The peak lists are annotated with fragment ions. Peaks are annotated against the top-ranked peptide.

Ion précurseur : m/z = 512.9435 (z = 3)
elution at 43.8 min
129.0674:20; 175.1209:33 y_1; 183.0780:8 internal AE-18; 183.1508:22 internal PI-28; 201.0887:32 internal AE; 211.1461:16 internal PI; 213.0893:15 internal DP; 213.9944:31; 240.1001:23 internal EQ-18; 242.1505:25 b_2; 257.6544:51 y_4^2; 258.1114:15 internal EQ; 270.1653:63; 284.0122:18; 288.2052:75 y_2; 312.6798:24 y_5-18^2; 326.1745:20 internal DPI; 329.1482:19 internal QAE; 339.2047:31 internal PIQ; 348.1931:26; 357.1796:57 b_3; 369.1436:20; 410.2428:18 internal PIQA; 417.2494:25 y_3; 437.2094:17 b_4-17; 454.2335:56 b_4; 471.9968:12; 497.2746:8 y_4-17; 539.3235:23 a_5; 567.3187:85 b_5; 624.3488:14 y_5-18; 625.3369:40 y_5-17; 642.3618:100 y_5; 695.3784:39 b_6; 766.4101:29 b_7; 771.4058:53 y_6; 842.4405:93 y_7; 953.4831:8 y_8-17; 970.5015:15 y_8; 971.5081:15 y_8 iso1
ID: LQDPIQAEQPELR (99%)
PTMs: none | Theoretical neutral mass: 1535.7944 Da | Mass error: +9.3 ppm | Intensity explained: 85% | Backbone bonds with an ion: 11 of 12 | From protein: T-box transcription factor TBX22 (TBX22, Q9Y458) | Taxon: Homo sapiens | Stretches of unproven order: L1-Q2

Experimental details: Species sampled: Homo sapiens. Protein digestion was performed with trypsin. Fragmented using HCD.